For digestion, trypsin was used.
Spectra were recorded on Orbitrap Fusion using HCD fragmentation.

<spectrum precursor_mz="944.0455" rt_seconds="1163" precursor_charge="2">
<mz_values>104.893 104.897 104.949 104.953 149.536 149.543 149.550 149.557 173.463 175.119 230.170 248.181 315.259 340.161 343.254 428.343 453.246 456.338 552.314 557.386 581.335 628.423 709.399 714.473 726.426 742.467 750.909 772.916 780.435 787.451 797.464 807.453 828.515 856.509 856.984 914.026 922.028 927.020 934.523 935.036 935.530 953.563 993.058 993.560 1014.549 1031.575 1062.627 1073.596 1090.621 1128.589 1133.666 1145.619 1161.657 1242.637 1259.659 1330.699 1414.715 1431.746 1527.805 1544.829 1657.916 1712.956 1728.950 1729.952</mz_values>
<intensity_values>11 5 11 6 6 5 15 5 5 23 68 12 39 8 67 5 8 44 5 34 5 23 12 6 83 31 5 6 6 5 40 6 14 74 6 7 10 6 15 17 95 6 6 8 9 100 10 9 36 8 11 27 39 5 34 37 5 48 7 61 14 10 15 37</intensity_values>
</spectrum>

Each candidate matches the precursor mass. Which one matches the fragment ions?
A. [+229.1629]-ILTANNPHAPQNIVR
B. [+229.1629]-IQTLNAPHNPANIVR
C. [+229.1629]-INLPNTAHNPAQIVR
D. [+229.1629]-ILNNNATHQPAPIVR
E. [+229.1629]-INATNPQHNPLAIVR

Best fit: A
b and y ions that find a matching peak: 25 for A, 8 for B, 12 for C, 10 for D and 8 for E.

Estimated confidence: 0.99
Identified fragments: 175.119 = y1 +R, 726.426 = y6, 797.464 = y7 +A, 934.523 = y8 +H, 1031.575 = y9 +P, 1145.619 = y10 +N, 1259.659 = y11 +N, 1330.699 = y12 +A, 1431.746 = y13 +T, 1544.829 = y14 +L, 772.916 = y14++, 343.254 = b1 +[+229.1629]-I, 456.338 = b2 +L, 557.386 = b3 +T, 628.423 = b4 +A, 742.467 = b5 +N, 856.509 = b6 +N, 953.563 = b7 +P, 1090.621 = b8 +H, 1161.657 = b9 +A, 581.335 = b9++, 750.909 = b12++ +PQN, 807.453 = b13++ +I, 1712.956 = b14 +V, 856.984 = b14++, 709.399 = y6-NH3, 780.435 = y7-NH3, 1014.549 = y9-NH3, 1128.589 = y10-NH3, 1242.637 = y11-NH3, 1414.715 = y13-NH3, 1527.805 = y14-NH3, 1073.596 = b8-NH3, 315.259 = a1, 428.343 = a2, 714.473 = a5, 828.515 = a6, 1062.627 = a8, 1133.666 = a9, 935.036 = parent-H2O++, 935.530 = parent-NH3++, 340.161 = int PQN, 453.246 = int PQNI, 552.314 = int PQNIV, 230.170 = whole tag